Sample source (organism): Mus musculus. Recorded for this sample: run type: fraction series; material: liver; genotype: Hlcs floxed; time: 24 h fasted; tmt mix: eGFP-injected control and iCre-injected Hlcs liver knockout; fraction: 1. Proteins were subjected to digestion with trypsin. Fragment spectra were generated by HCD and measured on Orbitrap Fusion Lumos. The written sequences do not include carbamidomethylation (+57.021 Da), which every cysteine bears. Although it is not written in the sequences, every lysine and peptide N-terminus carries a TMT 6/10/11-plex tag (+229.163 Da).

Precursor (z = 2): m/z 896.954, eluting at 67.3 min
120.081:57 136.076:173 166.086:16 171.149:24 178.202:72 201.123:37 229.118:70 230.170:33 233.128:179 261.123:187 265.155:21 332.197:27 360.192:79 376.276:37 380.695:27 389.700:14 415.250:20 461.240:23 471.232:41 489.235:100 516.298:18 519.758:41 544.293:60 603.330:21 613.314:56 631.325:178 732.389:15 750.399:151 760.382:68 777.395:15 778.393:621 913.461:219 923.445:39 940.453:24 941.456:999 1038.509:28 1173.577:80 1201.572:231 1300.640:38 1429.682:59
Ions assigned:
imm F 120.081
imm Y 136.076
y1 166.086
int VE-CO 201.123
int VE 229.118
tag ion 230.170
int YP-CO 233.128
int YP 261.123
y2 265.155
int PYV 360.192
b2 415.250
int PYVE 489.235
a3 516.298
b3 544.293
a4 603.330
b4-H2O 613.314
b4 631.325
a5 750.399
b5-H2O 760.382
b5 778.393
a6 913.461
b6-H2O 923.445
b6 941.456
b7 1038.509
a8 1173.577
b8 1201.572
b9 1300.640
b10 1429.682
Putative peptide: GQESFYPYVEVVF
Conf.: 99%
Lower-ranked matches: none found
Mods: only the fixed ones; Formula: C84[13C]4H122N15[15N]O24; Theoretical neutral mass: 1791.8922 Da; Matched intensity: 91%; Cleavages seen: 11 of 12; Protein: 5-hydroxyisourate hydrolase (Urah, Q9CRB3); Neutral mass: 1791.893 Da; Residues the ladder does not order: G1-Q2